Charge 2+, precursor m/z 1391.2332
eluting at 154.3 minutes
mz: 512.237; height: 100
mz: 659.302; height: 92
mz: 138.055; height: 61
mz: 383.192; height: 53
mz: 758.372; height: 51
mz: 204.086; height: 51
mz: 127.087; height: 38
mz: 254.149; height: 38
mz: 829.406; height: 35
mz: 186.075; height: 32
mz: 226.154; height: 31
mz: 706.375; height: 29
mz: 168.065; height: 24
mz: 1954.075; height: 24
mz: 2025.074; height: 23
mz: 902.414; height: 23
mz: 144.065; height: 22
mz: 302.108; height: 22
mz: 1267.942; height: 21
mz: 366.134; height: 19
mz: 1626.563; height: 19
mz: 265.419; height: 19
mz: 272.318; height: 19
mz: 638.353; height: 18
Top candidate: (cam)-PVEEFVAGWISGAVGLVLGHPFDTVK (prob. 0.40)
Assignments: 127.09 -> a1, 226.15 -> a2, 254.15 -> b2, 383.19 -> b3, 512.24 -> b4, 659.30 -> b5, 706.38 -> y6, 758.37 -> b6, 829.41 -> b7

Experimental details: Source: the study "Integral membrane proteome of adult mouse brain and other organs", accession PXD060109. Derived from Mus musculus. Recorded for this sample: genotype: wild type; material: intestine; extract: integral membrane fraction (carbonate-extracted); time: adult. The protease used was trypsin.